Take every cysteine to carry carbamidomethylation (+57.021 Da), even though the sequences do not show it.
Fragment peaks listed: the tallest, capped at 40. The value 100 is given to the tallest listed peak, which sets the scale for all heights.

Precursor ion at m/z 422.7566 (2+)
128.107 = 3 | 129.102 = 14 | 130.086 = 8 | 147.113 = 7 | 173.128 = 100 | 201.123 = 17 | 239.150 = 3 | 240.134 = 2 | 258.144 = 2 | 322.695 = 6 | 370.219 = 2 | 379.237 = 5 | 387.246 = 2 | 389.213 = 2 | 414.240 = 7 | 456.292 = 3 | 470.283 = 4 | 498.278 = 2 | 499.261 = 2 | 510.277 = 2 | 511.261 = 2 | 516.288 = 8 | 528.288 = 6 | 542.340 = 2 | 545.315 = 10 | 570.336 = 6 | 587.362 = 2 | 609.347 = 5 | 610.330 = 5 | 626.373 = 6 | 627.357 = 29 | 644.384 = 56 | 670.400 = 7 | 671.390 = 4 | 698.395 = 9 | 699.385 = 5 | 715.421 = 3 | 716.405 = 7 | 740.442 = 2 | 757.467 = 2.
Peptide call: SIVRNQK (prob. 90%)
Modifications: none
Error: +7.1 ppm
Bonds covered: 6 of 6
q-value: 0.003
Taxon: Trichoplusia ni
Observed mass: 843.499 Da
Peptide ends: one end was not made by the enzyme
Explained peaks:
128.107 = 3 "?" | 129.102 = 14 "y1-18" | 130.086 = 8 "y1-17" | 147.113 = 7 "y1" | 173.128 = 100 "a2" | 201.123 = 17 "b2" | 239.150 = 3 "?" | 240.134 = 2 "?" | 258.144 = 2 "y2-17" | 322.695 = 6 "y5(2+)" | 370.219 = 2 "internal VRN" | 379.237 = 5 "y6(2+)" | 387.246 = 2 "?" | 389.213 = 2 "y3" | 414.240 = 7 "precursor-17(2+)" | 456.292 = 3 "b4" | 470.283 = 4 "?" | 498.278 = 2 "internal VRNQ" | 499.261 = 2 "?" | 510.277 = 2 "?" | 511.261 = 2 "?" | 516.288 = 8 "?" | 528.288 = 6 "y4-17" | 542.340 = 2 "a5" | 545.315 = 10 "y4" | 570.336 = 6 "b5" | 587.362 = 2 "?" | 609.347 = 5 "?" | 610.330 = 5 "?" | 626.373 = 6 "?" | 627.357 = 29 "y5-17" | 644.384 = 56 "y5" | 670.400 = 7 "a6" | 671.390 = 4 "?" | 698.395 = 9 "b6" | 699.385 = 5 "?" | 715.421 = 3 "?" | 716.405 = 7 "?" | 740.442 = 2 "y6-17" | 757.467 = 2 "y6".

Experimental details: Species: Trichoplusia ni. The sample: strain: High Five cells; material: purified recombinant human UBR4/KCMF1/CALM1 complex with copurified insect proteins; extract: HisTrap affinity and size-exclusion purification. Proteins were cut into peptides with trypsin. Which instrument and fragmentation? Orbitrap Exploris 480 and HCD.